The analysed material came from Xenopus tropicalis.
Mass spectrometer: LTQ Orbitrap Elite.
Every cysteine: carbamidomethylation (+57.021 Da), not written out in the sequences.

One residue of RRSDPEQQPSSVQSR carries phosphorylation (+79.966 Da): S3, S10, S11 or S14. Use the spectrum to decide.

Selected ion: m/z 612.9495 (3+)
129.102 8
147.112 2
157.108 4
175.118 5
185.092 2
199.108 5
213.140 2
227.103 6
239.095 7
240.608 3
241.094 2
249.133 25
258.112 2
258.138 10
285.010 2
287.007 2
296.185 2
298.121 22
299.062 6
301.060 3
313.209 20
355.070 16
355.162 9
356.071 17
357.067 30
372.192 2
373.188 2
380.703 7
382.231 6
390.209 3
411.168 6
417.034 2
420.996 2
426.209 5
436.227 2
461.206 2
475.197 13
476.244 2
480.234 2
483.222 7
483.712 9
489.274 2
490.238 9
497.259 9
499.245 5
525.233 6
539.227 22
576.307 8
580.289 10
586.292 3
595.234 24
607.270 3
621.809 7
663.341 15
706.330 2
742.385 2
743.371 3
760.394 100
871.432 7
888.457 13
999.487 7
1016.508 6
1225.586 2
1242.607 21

The site that agrees with b4++ at 298.121, b4 at 595.234 and y7 at 760.394 is S3 and not S10. Looking at b4++ at 298.121, b4 at 595.234 and y7 at 760.394, the match is with S3, not with S11. The evidence from b4++ at 298.121, b4 at 595.234 and y7 at 760.394 fits S3 and not S14. The modification sits at S3, so the peptide is RRS[Phospho]DPEQQPSSVQSR.

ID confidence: 0.99
Peak annotations: 157.108 b2++, 175.118 y1, 185.092 int PS, 199.108 int PE-CO, 227.103 int PE, 240.608 b3++, 249.133 b4-H3PO4++, 258.112 int EQ, 296.185 b2-NH3, 298.121 b4++, 313.209 b2, 355.162 int PEQ, 380.703 y7++, 382.231 b3-H3PO4, 390.209 y3, 411.168 b6++, 426.209 b7-H3PO4++, 475.197 b7++, 483.222 int PEQQ, 489.274 y4, 490.238 b8-H3PO4++, 497.259 b4-H3PO4, 499.245 int PSSVQ, 539.227 b8++, 576.307 y5, 580.289 precursor-H3PO4+++, 595.234 b4, 607.270 precursor-NH3+++, 621.809 y11++, 663.341 y6, 742.385 y7-H2O, 743.371 y7-NH3, 760.394 y7, 871.432 y8-NH3, 888.457 y8, 999.487 y9-NH3, 1016.508 y9, 1225.586 y11-NH3, 1242.607 y11